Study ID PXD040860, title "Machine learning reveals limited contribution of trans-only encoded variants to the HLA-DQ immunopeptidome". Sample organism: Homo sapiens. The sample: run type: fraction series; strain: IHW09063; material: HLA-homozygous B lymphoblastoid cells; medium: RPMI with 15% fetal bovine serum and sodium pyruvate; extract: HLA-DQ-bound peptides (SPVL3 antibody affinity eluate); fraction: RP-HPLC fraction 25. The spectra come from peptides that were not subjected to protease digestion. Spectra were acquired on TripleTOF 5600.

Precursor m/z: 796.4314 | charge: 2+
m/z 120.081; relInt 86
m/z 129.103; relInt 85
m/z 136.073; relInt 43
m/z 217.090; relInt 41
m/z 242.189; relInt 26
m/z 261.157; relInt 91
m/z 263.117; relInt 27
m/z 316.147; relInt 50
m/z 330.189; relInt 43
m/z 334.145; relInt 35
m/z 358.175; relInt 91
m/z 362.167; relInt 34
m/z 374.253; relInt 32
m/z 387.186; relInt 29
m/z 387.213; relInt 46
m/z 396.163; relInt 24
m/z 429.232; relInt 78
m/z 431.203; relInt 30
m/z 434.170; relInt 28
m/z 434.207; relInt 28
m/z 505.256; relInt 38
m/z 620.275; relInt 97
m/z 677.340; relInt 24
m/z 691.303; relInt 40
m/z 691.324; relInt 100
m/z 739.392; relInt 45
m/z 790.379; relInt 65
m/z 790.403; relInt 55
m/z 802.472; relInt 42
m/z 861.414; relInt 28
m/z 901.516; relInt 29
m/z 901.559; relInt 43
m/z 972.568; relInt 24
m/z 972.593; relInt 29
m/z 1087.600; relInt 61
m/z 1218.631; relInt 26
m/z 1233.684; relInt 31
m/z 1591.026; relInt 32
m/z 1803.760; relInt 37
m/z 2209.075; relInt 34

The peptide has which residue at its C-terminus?
Asparagine, symbol N.

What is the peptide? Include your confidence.
[Gln->pyro-Glu]-QFVFDAVTDVIIKN (prob. 99%)

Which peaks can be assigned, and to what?
120.08 is immonium F, 242.19 is int IK, 261.16 is y2, 316.15 is int VTD, 330.19 is a3, 334.15 is int FDA, 358.18 is b3, 362.17 is int VFD, 374.25 is y3, 387.19 is int DAVT, 429.23 is int TDVI, 505.26 is b4, 620.28 is b5, 691.30 is b6, 790.38 is b7, 802.47 is y7, 901.52 is y8, 972.57 is y9, 1087.60 is y10, 1218.63 is b11